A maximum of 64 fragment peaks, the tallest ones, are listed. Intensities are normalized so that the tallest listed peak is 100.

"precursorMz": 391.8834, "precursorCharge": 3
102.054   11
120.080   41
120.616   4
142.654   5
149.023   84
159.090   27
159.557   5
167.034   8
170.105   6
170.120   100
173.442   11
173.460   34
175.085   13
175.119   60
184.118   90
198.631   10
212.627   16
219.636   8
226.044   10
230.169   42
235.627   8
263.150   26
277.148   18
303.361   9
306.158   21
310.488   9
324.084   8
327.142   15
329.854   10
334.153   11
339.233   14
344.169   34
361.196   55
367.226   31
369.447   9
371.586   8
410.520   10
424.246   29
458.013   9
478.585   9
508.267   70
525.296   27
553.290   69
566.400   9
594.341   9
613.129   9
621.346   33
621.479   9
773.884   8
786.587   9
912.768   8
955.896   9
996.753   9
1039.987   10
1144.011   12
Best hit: [TMT6plex]-HGEIFWR
Match probability: 0.99
Mods: a TMT 6/10/11-plex tag on the N-terminus | Formula: C53[13C]4H81N14[15N]O12 | Calculated mass: 1172.6294 Da | Explained intensity: 57% | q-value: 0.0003 | Measured neutral mass: 1172.628 Da | Order not shown by the fragments: none
Ions assigned:
102.054   11 E immonium
120.080   41 F immonium
120.616   4 unknown
142.654   5 unknown
149.023   84 unknown
159.090   27 W immonium
159.557   5 unknown
167.034   8 unknown
170.105   6 unknown
170.120   100 unknown
173.442   11 unknown
173.460   34 unknown
175.085   13 unknown
175.119   60 y1
184.118   90 b1++
198.631   10 unknown
212.627   16 b2++
219.636   8 unknown
226.044   10 unknown
230.169   42 tag ion
235.627   8 unknown
263.150   26 unknown
277.148   18 b3++
303.361   9 unknown
306.158   21 internal FW-CO
310.488   9 unknown
324.084   8 unknown
327.142   15 unknown
329.854   10 unknown
334.153   11 internal FW
339.233   14 a1
344.169   34 y2-NH3
361.196   55 y2
367.226   31 b1
369.447   9 unknown
371.586   8 unknown
410.520   10 unknown
424.246   29 b2
458.013   9 unknown
478.585   9 unknown
508.267   70 y3
525.296   27 a3
553.290   69 b3
566.400   9 unknown
594.341   9 unknown
613.129   9 unknown
621.346   33 y4
621.479   9 unknown
773.884   8 unknown
786.587   9 unknown
912.768   8 unknown
955.896   9 unknown
996.753   9 unknown
1039.987   10 unknown
1144.011   12 unknown

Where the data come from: The sample was prepared from Arabidopsis thaliana. Recorded for this sample: material: seedling. Enzyme: trypsin. MS/MS on Q Exactive, fragmentation by HCD.